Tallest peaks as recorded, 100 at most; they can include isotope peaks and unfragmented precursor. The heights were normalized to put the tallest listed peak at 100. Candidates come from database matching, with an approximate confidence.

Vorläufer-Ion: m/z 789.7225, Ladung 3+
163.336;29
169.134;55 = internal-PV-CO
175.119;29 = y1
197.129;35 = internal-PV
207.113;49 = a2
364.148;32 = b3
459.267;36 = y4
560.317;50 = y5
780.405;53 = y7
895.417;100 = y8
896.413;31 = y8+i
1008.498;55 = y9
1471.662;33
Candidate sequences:
- AYELSLDGQDAPVIDGYTGVQR - 90%
Modifications: none
Elemental formula: C103H159N27O37
Precursor mass error: +2.8 ppm
Observed mass: 2366.146 Da
Stretches of unproven order: A1-E3, L4-V13, G16-Y17, G19-Q21

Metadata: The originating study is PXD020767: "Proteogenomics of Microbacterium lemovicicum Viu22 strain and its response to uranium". Origin (species): Microbacterium sp. LEw-1055. Sample conditions: strain: Viu22. The peptides result from digestion with trypsin. Measurements were performed with Q Exactive HF as the instrument.